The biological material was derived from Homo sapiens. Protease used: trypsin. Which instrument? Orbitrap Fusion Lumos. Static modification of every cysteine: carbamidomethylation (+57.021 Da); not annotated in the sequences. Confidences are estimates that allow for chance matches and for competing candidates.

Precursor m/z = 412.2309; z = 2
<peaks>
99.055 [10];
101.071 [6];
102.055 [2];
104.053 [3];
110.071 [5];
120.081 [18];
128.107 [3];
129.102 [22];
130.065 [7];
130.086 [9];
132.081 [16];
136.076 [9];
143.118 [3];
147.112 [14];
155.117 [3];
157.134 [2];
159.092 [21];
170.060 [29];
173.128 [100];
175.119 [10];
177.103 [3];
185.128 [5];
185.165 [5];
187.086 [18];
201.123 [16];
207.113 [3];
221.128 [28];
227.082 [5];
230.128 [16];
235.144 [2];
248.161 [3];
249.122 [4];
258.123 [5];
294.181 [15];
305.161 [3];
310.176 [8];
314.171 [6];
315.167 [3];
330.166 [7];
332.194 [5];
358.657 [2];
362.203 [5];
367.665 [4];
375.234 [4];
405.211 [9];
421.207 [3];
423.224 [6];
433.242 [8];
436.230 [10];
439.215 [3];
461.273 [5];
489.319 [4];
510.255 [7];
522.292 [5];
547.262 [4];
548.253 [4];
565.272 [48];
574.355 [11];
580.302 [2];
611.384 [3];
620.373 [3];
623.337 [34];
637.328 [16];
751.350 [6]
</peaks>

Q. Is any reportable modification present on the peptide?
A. The answer is no.

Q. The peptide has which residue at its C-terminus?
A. It is lysine (K).

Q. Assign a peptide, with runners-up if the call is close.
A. TVTVEFK
Assignment confidence: secure, 99%

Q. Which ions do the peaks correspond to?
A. imm(E) = 102.06; imm(F) = 120.08; y1-H2O = 129.10; y1-NH3 = 130.09; y1 = 147.11; a2 = 173.13; b2 = 201.12; y2 = 294.18; internal TVE = 330.17; y3-H2O = 405.21; y3 = 423.22; y4 = 522.29; y5 = 623.34

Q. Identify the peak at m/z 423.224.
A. The peak at m/z 423.224 belongs to y3, i.e. the last 3 residues (EFK), charge 1+.